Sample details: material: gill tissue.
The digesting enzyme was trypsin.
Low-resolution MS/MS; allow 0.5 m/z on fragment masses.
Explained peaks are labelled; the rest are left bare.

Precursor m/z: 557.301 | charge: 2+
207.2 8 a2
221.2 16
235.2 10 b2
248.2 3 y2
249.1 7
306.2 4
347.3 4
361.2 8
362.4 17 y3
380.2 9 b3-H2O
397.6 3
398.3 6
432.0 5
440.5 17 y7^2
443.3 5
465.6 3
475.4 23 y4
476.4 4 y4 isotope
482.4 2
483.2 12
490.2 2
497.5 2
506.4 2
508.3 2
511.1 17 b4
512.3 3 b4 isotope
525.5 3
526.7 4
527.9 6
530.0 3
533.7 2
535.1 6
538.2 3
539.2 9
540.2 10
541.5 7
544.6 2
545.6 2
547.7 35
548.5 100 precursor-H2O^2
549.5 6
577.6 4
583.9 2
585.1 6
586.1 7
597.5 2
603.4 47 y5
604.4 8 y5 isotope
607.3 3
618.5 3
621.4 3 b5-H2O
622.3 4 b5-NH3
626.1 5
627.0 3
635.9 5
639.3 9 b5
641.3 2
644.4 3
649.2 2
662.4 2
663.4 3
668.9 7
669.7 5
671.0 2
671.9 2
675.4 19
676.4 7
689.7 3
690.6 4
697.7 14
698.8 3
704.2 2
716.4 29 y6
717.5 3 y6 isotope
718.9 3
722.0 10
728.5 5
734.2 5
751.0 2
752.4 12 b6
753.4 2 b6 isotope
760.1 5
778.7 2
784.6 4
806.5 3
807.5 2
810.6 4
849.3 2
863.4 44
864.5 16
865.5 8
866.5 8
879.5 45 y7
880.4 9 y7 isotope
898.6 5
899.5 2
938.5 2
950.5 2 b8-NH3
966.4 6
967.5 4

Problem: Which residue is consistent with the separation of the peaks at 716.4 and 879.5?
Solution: A difference of 163.1 is observed; it matches tyrosine (Y), residue mass 163.1.

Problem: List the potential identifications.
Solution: FSYIQLNTK (high)

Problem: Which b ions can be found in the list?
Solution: b2, b4, b5 and b6.

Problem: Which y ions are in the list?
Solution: y2, y3, y4, y5, y6 and y7.

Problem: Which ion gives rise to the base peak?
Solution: The ion at m/z 548.5 is precursor-H2O^2, corresponding to the whole peptide after loss of water.

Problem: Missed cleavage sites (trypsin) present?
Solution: No missed sites.